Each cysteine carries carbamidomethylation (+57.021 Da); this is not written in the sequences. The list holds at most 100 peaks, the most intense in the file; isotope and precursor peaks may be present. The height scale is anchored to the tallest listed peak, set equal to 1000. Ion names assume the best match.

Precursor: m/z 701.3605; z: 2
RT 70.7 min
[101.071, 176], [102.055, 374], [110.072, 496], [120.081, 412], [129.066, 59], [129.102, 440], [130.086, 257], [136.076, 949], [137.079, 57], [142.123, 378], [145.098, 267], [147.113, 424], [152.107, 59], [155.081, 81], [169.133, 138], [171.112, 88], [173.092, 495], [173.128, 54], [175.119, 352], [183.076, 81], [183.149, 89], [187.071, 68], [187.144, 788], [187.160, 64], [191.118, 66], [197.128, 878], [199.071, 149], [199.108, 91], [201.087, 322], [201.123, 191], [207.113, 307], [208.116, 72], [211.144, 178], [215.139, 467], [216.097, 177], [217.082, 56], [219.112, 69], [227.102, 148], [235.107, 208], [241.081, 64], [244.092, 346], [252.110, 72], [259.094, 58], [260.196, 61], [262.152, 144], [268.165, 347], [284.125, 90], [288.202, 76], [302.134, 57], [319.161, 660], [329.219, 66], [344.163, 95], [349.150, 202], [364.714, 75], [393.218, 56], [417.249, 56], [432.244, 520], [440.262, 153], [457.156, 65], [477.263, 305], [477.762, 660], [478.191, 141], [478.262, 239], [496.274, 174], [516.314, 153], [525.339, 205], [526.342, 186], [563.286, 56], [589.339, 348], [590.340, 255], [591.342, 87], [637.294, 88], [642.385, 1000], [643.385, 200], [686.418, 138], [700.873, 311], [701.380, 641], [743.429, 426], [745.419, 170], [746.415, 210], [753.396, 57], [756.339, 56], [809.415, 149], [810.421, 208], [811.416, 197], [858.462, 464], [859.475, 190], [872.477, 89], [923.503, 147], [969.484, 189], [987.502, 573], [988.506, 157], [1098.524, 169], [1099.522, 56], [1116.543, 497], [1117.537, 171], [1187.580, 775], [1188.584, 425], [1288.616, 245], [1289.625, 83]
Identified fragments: y1+ +K = 147.113 | y3+ +GD = 319.161 | y4+ +I = 432.244 | y6+ +PL = 642.385 | y7+ +T = 743.429 | y8+ +D = 858.462 | y9+ +E = 987.502 | y10+ +E = 1116.543 | y11+ +A = 1187.580 | y12+ +T = 1288.616 | b2+ +IT = 215.139 | y1-H2O+ = 129.102 | y1-NH3+ = 130.086 | y3-NH3+ = 302.134 | y9-H2O+ = 969.484 | y10-H2O+ = 1098.524 | b2-H2O+ = 197.128 | b3-H2O+ = 268.165 | a2+ = 187.144 | int(TA-CO) = 145.098 | int(TA-H2O) = 155.081 | int(IG) = 171.112 | int(TA) = 173.092 | int(AE-H2O) = 183.076 | int(PL-CO) = 183.149 | int(DT-H2O) = 199.071 | int(TP) = 199.108 | int(AE) = 201.087 | int(PL) = 211.144 | int(DT) = 217.082 | int(EE-H2O) = 241.081 | int(EE) = 259.094 | int(PLIGD) = 496.274 | imm(E) = 102.055 | y6+ 13C = 643.385 | y9+ 13C = 988.506 | y10-H2O+ 13C = 1099.522 | y10+ 13C = 1117.537 | y11+ 13C = 1188.584 | y12+ 13C = 1289.625
First choice: ITAEEDTPLIGDK (secure)
Mods: none
Molecular formula: C60H100N14O24
Monoisotopic mass: 1400.7035 Da
Precursor error: +2.1 ppm
Intensity explained: 53%
Bonds covered: 10 of 12

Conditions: The sample comes from Mytilus edulis. The sample: material: digestive gland mitochondria; extract: phosphoprotein enrichment; treatment: normoxic control. Protease for the digest: trypsin. The mass spectrometer was Q Exactive.